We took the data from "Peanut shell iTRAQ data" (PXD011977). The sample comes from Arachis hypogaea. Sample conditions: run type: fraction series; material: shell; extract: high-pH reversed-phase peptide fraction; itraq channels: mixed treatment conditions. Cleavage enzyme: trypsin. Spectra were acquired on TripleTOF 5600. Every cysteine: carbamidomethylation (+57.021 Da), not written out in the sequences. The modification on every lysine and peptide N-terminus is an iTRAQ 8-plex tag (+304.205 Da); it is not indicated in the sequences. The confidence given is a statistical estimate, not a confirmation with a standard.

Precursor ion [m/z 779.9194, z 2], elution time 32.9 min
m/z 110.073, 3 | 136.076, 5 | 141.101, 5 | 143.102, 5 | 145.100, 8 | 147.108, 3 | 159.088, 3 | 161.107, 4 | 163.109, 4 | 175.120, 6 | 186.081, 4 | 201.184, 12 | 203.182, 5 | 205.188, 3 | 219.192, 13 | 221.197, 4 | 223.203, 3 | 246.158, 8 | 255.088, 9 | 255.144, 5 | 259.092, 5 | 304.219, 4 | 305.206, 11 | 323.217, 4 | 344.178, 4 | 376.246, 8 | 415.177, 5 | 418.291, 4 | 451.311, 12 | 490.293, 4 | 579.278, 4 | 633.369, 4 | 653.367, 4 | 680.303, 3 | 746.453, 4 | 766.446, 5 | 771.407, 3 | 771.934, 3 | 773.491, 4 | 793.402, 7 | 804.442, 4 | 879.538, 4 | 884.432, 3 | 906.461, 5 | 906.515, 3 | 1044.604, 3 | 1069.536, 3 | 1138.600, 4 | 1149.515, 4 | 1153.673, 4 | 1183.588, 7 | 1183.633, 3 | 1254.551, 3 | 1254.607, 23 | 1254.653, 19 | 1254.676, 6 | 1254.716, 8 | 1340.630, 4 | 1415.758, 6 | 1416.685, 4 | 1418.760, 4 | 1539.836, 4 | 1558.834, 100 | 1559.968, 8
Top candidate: ANYLLTFCPR
ID confidence: firm, 99%
Elemental formula: C64[13C]7H111N18[15N]O18S; Monoisotopic mass: 1557.8280 Da; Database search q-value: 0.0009
What each peak is: 175.120 y1; 579.278 y4; 793.402 y6; 1069.536 y8; 1183.588 y9; 376.246 b1; 490.293 b2; 653.367 b3; 766.446 b4; 879.538 b5; 255.144 y2-NH3; 415.177 y3-NH3; 771.407 precursor-NH3++; 1558.834 precursor; 136.076 Imm-Y